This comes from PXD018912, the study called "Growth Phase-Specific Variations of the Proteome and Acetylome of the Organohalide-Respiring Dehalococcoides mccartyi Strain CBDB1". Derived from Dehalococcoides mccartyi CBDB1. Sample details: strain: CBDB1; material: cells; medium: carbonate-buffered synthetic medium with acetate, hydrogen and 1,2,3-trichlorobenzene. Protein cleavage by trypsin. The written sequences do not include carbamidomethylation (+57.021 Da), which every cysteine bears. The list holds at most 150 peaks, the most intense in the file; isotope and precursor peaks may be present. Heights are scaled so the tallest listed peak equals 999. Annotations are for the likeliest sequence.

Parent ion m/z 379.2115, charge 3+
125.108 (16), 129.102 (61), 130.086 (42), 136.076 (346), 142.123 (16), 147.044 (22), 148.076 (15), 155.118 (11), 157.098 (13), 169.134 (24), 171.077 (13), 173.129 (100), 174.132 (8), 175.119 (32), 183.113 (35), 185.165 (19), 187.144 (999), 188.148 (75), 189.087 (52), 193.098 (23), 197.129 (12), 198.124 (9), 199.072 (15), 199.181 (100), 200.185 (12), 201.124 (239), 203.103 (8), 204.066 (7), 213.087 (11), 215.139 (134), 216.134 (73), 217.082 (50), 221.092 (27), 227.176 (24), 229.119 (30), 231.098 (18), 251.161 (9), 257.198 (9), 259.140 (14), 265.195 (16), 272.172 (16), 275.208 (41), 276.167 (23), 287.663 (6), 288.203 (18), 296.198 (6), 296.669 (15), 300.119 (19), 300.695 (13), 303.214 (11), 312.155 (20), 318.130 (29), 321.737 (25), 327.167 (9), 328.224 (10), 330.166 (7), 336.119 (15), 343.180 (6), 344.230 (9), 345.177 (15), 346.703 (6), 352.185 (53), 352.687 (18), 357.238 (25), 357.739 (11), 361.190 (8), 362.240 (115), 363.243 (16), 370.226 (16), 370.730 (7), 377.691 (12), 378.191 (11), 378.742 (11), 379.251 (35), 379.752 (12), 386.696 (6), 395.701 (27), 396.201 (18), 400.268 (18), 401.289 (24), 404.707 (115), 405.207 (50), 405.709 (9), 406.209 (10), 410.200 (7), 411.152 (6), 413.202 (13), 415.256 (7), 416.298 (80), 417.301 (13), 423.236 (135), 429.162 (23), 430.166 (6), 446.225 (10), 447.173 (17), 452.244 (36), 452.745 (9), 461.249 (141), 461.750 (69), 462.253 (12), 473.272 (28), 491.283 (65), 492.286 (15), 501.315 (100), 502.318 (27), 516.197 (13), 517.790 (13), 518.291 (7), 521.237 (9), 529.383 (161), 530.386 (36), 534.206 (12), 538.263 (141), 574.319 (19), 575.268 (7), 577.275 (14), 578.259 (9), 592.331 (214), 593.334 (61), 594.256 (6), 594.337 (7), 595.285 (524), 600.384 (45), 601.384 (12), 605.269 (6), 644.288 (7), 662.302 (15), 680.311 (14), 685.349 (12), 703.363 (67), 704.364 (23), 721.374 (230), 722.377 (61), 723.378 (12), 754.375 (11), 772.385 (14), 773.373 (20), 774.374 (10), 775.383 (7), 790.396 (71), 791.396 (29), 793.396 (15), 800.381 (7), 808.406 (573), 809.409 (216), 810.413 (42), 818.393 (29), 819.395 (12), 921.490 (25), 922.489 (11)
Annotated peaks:
* 275.208 = y2
* 362.240 = y3
* 491.283 = y4
* 592.331 = y5
* 296.669 = y5++
* 721.374 = y6
* 361.190 = y6++
* 808.406 = y7
* 404.707 = y7++
* 921.490 = y8
* 461.249 = y8++
* 517.790 = y9++
* 215.139 = b2
* 328.224 = b3
* 415.256 = b4
* 129.102 = y1-H2O
* 130.086 = y1-NH3
* 257.198 = y2-H2O
* 344.230 = y3-H2O
* 473.272 = y4-H2O
* 574.319 = y5-H2O
* 287.663 = y5-H2O++
* 703.363 = y6-H2O
* 352.185 = y6-H2O++
* 790.396 = y7-H2O
* 395.701 = y7-H2O++
* 452.244 = y8-H2O++
* 197.129 = b2-H2O
* 187.144 = a2
* 173.129 = int(LS-CO)
* 183.113 = int(LS-H2O)
* 189.087 = int(SE-CO)
* 198.124 = int(SK-H2O)
* 199.072 = int(SE-H2O)
* 199.181 = int(LL-CO)
* 201.124 = int(LS)
* 203.103 = int(ET-CO)
* 213.087 = int(ET-H2O)
* 216.134 = int(SK)
* 217.082 = int(SE)
* 227.176 = int(LL)
* 231.098 = int(ET)
* 300.119 = int(SET-H2O)
* 312.155 = int(LSE-H2O)
* 318.130 = int(SET)
* 327.167 = int(ESK-H2O)
* 330.166 = int(LSE)
* 345.177 = int(ESK)
* 446.225 = int(TESK)
* 447.173 = int(SETE)
* 174.132 = int(LS-CO) iso1
* 188.148 = a2 iso1
* 200.185 = int(LL-CO) iso1
* 352.687 = y6-H2O++ iso1
* 363.243 = y3 iso1
* 396.201 = y7-H2O++ iso1
* 405.207 = y7++ iso1
* 405.709 = y7++ iso2
* 406.209 = y7++ iso3
* 452.745 = y8-H2O++ iso1
* 461.750 = y8++ iso1
* 462.253 = y8++ iso2
* 492.286 = y4 iso1
* 518.291 = y9++ iso1
* 593.334 = y5 iso1
* 594.337 = y5 iso2
* 704.364 = y6-H2O iso1
* 722.377 = y6 iso1
* 723.378 = y6 iso2
* 791.396 = y7-H2O iso1
* 809.409 = y7 iso1
* 810.413 = y7 iso2
* 922.489 = y8 iso1
Potential peptides:
#1 TLLSETESKK	0.99
Elemental formula: C48H86N12O19; Explained intensity: 65%; Bond coverage: 8 of 9; Source protein: Acetyl-CoA synthetase (cbdbA1077, A0A916KMQ7); Species: Dehalococcoides mccartyi; Precursor neutral mass: 1134.613 Da; Order taken from the database: none